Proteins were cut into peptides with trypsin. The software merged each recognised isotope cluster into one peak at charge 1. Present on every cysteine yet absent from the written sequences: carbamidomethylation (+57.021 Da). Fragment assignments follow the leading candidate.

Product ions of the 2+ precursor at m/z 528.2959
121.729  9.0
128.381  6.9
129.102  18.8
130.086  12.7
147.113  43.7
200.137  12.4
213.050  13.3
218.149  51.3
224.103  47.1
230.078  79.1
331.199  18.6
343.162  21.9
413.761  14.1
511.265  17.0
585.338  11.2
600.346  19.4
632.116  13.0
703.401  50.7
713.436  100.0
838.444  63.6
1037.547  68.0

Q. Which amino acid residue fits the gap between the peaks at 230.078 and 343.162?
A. The observed gap, 113.084, agrees with the residue mass of leucine or isoleucine (L/I), 113.084.

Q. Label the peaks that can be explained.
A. 147.113 = y1+, 218.149 = y2+, 600.346 = y5+, 713.436 = y6+, 413.761 = y7++, 230.078 = b2+, 343.162 = b3+, 838.444 = b7+, 129.102 = y1-H2O+, 130.086 = y1-NH3+, 213.050 = b2-NH3+

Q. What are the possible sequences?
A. DNIIRPEAK
Reliability: 99%

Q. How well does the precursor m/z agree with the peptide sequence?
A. Expected m/z 528.2958; deviation +0.1 ppm.

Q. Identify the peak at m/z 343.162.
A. The annotation at m/z 343.162 is b3+, which stands for the first 3 residues (DNI), charge 1+.

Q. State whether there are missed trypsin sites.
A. None were missed.